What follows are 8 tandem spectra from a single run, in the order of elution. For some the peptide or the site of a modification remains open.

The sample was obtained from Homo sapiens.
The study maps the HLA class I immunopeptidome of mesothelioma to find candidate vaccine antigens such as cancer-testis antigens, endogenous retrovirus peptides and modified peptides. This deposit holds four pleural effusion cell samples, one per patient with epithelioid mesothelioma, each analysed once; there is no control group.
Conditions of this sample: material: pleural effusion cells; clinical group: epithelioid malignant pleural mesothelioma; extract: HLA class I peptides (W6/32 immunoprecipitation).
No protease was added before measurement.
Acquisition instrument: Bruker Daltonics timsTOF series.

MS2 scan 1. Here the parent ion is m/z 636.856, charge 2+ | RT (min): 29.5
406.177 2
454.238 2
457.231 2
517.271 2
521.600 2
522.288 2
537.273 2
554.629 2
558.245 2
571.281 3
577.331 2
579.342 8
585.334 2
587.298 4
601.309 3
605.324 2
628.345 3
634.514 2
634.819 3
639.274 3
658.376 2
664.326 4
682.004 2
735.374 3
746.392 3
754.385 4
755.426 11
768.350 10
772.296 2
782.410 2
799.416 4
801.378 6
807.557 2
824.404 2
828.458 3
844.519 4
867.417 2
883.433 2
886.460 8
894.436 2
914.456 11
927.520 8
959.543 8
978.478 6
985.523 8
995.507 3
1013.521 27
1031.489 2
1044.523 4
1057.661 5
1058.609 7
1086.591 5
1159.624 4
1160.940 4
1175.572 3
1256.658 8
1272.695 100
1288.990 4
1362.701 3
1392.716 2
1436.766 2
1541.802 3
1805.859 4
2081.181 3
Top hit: DVVDERSIVKL
How sure: 0.99
Alternatives: none close
PTMs: none | Molecular formula: C55H97N15O19 | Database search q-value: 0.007 | Neutral mass: 1271.697 Da
Peak identities: 844.519 -> y7, 959.543 -> y8, 1058.609 -> y9, 579.342 -> y10^2, 558.245 -> b5, 801.378 -> b7, 914.456 -> b8, 1013.521 -> b9, 995.507 -> b9-H2O, 886.460 -> a8, 985.523 -> a9, 628.345 -> precursor-NH3^2, 1272.695 -> precursor

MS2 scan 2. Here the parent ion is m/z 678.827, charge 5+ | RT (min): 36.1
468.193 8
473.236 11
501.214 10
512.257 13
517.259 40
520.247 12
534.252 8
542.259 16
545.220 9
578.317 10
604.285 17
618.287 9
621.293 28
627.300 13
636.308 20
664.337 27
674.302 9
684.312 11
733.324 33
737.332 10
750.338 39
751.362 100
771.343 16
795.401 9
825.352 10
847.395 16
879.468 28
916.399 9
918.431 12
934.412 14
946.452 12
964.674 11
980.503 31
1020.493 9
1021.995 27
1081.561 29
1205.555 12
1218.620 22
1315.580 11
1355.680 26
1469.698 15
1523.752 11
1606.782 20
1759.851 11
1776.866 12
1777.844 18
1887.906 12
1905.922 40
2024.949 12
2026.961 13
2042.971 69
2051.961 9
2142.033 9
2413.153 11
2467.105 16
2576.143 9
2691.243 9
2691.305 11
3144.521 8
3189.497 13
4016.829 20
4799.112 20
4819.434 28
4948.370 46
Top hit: unassigned
Neutral mass: 3389.099 Da

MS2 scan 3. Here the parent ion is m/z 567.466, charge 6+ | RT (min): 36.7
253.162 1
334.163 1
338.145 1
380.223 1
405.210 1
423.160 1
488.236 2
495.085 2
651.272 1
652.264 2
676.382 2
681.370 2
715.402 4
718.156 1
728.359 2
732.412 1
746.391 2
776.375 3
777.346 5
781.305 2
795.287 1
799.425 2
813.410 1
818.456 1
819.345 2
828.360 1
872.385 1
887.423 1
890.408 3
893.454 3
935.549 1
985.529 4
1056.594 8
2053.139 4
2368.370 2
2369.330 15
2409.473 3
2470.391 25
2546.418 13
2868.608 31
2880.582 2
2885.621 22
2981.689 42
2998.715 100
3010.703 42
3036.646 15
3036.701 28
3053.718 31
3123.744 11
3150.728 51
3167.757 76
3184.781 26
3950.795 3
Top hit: not identified
Neutral mass: 3398.752 Da

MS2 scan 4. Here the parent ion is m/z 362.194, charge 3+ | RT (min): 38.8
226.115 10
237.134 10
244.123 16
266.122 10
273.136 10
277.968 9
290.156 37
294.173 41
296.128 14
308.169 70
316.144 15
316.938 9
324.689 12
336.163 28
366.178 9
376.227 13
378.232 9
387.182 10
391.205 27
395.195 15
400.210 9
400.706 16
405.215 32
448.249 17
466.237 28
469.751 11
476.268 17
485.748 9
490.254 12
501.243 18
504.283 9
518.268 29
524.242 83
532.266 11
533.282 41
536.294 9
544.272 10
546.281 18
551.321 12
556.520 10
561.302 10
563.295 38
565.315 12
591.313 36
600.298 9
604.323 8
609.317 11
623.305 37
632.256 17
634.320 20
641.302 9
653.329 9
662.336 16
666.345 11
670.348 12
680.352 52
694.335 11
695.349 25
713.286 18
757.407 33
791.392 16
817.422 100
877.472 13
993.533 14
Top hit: unassigned
Neutral mass: 1083.560 Da
Part of the spectrum fits: PAVHASLDKF/3 at m/z 362.20, with 476.268 -> b5, 563.295 -> b6, 609.317 -> y5, 680.352 -> y6, 817.422 -> y7

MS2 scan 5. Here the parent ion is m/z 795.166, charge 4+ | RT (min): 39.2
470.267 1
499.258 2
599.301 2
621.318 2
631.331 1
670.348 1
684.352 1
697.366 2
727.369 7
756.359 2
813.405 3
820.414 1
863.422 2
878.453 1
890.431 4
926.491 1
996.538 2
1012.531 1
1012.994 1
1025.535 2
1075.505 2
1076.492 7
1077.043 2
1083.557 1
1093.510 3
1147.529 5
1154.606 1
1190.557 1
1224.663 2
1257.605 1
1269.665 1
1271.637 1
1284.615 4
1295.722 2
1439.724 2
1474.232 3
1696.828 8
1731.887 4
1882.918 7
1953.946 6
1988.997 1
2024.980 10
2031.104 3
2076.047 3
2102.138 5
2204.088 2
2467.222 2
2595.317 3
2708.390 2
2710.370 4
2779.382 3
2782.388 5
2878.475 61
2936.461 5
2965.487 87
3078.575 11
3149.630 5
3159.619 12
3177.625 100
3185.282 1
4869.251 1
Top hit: no reliable match
Neutral mass: 3176.635 Da

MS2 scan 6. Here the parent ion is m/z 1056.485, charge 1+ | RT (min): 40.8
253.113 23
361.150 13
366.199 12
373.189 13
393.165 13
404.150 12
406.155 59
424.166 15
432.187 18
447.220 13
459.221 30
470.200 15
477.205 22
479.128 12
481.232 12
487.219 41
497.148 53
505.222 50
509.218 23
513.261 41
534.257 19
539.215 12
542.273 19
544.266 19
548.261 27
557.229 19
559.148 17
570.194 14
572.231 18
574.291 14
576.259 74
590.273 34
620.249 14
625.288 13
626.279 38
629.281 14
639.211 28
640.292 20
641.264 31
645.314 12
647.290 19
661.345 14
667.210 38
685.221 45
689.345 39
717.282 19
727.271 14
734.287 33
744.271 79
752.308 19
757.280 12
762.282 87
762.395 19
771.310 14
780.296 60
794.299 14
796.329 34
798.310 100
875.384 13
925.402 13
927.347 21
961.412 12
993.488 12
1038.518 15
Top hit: FLGEEDFSL
How sure: 0.90
Alternatives: EEFVAIADY (0.05)
Different peptides fit this precursor.
PTMs: none | Molecular formula: C49H69N9O17 | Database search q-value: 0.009 | Neutral mass: 1055.478 Da
Peak identities, taking the likeliest candidate: 366.199 -> y3, 481.232 -> y4, 796.329 -> y7, 447.220 -> b4, 576.259 -> b5, 548.261 -> a5

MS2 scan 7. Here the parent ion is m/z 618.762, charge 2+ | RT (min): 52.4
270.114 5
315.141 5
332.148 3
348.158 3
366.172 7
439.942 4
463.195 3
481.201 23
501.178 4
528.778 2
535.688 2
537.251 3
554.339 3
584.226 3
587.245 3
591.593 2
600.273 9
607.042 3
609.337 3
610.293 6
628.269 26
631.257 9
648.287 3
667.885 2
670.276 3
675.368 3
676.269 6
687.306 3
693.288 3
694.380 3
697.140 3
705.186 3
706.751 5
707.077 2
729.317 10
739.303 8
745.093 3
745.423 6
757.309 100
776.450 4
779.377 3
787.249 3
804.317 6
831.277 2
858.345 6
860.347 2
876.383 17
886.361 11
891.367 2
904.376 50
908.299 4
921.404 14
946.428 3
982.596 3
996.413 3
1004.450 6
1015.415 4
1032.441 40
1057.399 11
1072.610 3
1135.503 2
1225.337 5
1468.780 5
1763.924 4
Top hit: DIHDFEFQW
How sure: 0.95
Alternatives: none close
PTMs: none | Molecular formula: C59H73N13O17 | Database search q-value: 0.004 | Neutral mass: 1235.509 Da
Peak identities: 366.172 -> b3, 481.201 -> b4, 628.269 -> b5, 757.309 -> b6, 904.376 -> b7, 1032.441 -> b8, 315.141 -> y2-H2O, 463.195 -> b4-H2O, 739.303 -> b6-H2O, 886.361 -> b7-H2O, 1015.415 -> b8-NH3, 600.273 -> a5, 729.317 -> a6, 876.383 -> a7, 1004.450 -> a8

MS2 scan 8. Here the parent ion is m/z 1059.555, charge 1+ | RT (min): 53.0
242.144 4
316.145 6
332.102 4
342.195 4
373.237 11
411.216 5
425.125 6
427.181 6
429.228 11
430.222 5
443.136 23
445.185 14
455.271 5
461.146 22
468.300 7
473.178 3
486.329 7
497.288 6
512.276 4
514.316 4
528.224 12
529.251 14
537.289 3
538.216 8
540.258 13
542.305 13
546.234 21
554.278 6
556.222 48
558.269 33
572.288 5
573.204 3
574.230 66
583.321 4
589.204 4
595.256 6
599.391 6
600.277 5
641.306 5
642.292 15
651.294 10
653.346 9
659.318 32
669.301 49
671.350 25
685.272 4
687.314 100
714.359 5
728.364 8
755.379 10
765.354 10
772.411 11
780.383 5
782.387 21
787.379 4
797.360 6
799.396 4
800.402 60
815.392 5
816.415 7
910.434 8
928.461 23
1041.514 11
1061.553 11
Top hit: EDSELLLQI
How sure: 0.65
Alternatives: EESDLLLQI (0.20)
Different peptides fit this precursor.
Neutral mass: 1058.548 Da
Peak identities, taking the likeliest candidate: 373.237 -> y3, 486.329 -> y4, 599.391 -> y5, 332.102 -> b3, 461.146 -> b4, 574.230 -> b5, 687.314 -> b6, 800.402 -> b7, 928.461 -> b8, 242.144 -> y2-H2O, 443.136 -> b4-H2O, 556.222 -> b5-H2O, 669.301 -> b6-H2O, 782.387 -> b7-H2O, 910.434 -> b8-H2O, 546.234 -> a5, 659.318 -> a6, 772.411 -> a7, 1041.514 -> precursor-H2O, 445.185 -> internal DSEL